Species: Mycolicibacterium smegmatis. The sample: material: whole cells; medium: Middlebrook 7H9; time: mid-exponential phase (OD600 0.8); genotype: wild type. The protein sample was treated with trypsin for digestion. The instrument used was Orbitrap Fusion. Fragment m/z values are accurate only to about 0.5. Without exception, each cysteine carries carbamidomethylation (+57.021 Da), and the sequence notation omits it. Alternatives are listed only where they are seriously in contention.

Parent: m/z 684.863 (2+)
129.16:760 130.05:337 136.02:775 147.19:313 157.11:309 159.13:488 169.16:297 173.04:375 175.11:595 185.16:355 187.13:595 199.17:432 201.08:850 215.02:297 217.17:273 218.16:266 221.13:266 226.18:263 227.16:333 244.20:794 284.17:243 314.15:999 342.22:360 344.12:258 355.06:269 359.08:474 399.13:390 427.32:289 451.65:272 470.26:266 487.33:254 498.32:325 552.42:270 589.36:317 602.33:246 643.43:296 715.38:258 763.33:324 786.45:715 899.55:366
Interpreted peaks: 147.19: y1, 244.20: y2, 487.33: y4, 602.33: y5, 715.38: y6, 786.45: y7, 899.55: y8, 470.26: b4, 129.16: y1-H2O, 226.18: y2-H2O, 169.16: a2
Hits:
* VPCLIAIDQDPK (prob. 99%)
Modified residues: only the fixed ones | Intensity explained: 28% | Protein's organism: Mycolicibacterium smegmatis | Measured neutral mass: 1367.711 Da | Termini: one end was not made by the enzyme | Order not shown by the fragments: V1-L4, Q9-D10